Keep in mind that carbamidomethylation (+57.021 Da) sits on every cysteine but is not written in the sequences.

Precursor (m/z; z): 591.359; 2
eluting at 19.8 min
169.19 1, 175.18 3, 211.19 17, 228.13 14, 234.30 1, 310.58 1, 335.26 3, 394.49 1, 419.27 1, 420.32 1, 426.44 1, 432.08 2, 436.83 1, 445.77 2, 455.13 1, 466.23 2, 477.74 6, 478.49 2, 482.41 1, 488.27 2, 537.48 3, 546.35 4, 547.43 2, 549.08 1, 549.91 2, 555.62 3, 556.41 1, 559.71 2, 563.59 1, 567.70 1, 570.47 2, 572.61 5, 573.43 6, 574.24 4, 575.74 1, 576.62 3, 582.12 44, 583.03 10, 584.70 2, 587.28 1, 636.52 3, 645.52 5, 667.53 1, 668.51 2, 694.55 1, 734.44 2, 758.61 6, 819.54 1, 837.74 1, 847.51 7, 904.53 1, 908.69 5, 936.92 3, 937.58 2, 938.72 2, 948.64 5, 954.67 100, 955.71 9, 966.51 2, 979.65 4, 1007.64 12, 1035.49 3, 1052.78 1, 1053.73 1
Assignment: ARPVLVNSAVR
Posterior probability: 99%
Modifications: none | Elemental formula: C51H92N18O14 | Share of listed intensity explained: 67% | Bond coverage: 6 of 10 | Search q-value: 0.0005 | Observed mass: 1180.703 Da | Order not shown by the fragments: A1-R2, P3-V4, N7-A9
Peak annotations:
169.19 1 <none>, 175.18 3 <y1>, 211.19 17 <b2-NH3>, 228.13 14 <b2>, 234.30 1 <none>, 310.58 1 <none>, 335.26 3 <none>, 394.49 1 <none>, 419.27 1 <none>, 420.32 1 <none>, 426.44 1 <none>, 432.08 2 <none>, 436.83 1 <none>, 445.77 2 <none>, 455.13 1 <none>, 466.23 2 <none>, 477.74 6 <none>, 478.49 2 <none>, 482.41 1 <none>, 488.27 2 <none>, 537.48 3 <b5>, 546.35 4 <y5>, 547.43 2 <y5 iso1>, 549.08 1 <none>, 549.91 2 <none>, 555.62 3 <none>, 556.41 1 <none>, 559.71 2 <none>, 563.59 1 <none>, 567.70 1 <none>, 570.47 2 <none>, 572.61 5 <none>, 573.43 6 <none>, 574.24 4 <none>, 575.74 1 <none>, 576.62 3 <none>, 582.12 44 <precursor-H2O^2+>, 583.03 10 <none>, 584.70 2 <none>, 587.28 1 <none>, 636.52 3 <b6>, 645.52 5 <y6>, 667.53 1 <none>, 668.51 2 <none>, 694.55 1 <none>, 734.44 2 <none>, 758.61 6 <y7>, 819.54 1 <none>, 837.74 1 <none>, 847.51 7 <none>, 904.53 1 <none>, 908.69 5 <b9>, 936.92 3 <none>, 937.58 2 <none>, 938.72 2 <none>, 948.64 5 <none>, 954.67 100 <y9>, 955.71 9 <y9 iso1>, 966.51 2 <none>, 979.65 4 <a10>, 1007.64 12 <b10>, 1035.49 3 <none>, 1052.78 1 <none>, 1053.73 1 <none>

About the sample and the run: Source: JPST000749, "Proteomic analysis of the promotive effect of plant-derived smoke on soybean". Sample details: organism: Glycine max (soybean). Enzyme: trypsin. For these measurements the instrument was LTQ Orbitrap. MS2 resolution: low (0.5 m/z tolerance).